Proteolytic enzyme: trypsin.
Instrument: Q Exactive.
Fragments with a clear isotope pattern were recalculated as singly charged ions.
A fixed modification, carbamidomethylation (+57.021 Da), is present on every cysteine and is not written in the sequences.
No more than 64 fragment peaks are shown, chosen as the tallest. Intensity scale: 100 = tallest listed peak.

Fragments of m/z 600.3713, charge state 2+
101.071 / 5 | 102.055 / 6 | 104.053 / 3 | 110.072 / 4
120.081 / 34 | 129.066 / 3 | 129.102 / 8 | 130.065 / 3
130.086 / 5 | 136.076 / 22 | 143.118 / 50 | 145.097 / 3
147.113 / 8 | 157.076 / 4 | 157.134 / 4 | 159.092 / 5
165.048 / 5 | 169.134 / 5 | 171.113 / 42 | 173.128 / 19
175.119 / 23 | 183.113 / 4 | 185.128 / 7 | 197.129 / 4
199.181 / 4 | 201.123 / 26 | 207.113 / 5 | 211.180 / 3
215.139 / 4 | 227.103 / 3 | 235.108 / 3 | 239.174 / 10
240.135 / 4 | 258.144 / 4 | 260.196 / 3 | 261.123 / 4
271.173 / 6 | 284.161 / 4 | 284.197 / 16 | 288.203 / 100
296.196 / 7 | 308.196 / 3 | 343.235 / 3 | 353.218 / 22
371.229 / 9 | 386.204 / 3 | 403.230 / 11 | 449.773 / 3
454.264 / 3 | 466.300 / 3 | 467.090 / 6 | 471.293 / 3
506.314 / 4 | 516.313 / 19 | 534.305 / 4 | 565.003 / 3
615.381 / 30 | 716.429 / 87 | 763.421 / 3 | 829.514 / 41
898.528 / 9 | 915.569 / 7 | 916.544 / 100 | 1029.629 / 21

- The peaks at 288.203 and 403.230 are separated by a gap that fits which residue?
  The two peaks differ by 115.027; this matches aspartate (D), residue mass 115.027.

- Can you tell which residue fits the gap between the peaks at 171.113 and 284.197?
  The step is 113.084; leucine or isoleucine (L/I) has residue mass 113.084 and matches it.

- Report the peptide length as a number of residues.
  Number of residues: 11.

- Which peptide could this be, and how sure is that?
  GLLSLTVLDLR [0.99]

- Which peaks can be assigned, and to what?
  y1 (175.119) | y2 (288.203) | y3 (403.230) | y4 (516.313) | y5 (615.381) | y5^2 (308.196) | y6 (716.429) | y7 (829.514) | y8 (916.544) | y9 (1029.629) | b2 (171.113) | b3 (284.197) | b4 (371.229) | y2-NH3 (271.173) | y3-NH3 (386.204) | y8-H2O (898.528) | y8-H2O^2 (449.773) | y9-H2O^2 (506.314) | b4-H2O (353.218) | b5-H2O (466.300) | a2 (143.118) | a4 (343.235) | int LS-CO (173.128) | int LS-H2O (183.113) | int LT-H2O (197.129) | int LS (201.123) | int LT (215.139)

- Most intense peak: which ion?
  m/z: 288.203 | Ion: y2 | Description: the last 2 residues (LR), charge 1+

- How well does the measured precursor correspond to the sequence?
  From the calculated m/z, 600.3715, an error of -0.4 ppm follows.

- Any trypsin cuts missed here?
  None.